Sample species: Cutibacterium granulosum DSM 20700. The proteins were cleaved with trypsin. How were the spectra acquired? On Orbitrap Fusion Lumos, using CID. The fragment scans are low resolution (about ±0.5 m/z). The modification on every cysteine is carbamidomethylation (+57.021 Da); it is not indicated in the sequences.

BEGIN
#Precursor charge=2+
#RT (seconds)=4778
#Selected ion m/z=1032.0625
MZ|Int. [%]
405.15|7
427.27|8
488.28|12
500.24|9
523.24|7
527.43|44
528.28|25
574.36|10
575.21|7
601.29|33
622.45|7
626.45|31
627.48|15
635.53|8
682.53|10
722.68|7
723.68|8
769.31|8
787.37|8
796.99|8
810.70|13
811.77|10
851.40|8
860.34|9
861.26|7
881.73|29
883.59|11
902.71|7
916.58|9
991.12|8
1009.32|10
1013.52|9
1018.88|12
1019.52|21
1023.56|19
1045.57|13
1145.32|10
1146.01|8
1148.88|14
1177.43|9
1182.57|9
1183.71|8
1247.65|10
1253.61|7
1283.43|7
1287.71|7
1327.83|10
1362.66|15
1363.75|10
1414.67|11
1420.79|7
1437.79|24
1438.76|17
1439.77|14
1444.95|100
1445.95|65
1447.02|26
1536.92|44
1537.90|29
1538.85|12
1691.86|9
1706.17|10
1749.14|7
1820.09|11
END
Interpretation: LTEAGFPAEEHAAIVPAIVK
How sure: fairly high
Lower-ranked matches: none
Formula: C95H151N23O28
Precursor mass error: +0.3 ppm
Matched intensity: 54%
Bond coverage: 8 of 19
Protein: Succinate--CoA ligase [ADP-forming] subunit beta (sucC, U1FB21)
Protein positions: 157-176
Taxon: Cutibacterium granulosum
Cleavage: one end was not made by the enzyme
Peak annotations: {"1444.95": "y14", "1445.95": "y14 iso1", "527.43": "y5", "1536.92": "b15", "601.29": "b6-H2O", "626.45": "y6", "1537.90": "b15 iso1", "881.73": "y9", "1437.79": "b14", "1438.76": "b14 iso1", "627.48": "y6 iso1", "1045.57": "b10", "810.70": "y8", "1018.88": "y10", "916.58": "b9", "1182.57": "b11", "1183.71": "b11 iso1", "787.37": "b8", "722.68": "y7-NH3", "1420.79": "b14-NH3", "1253.61": "b12"}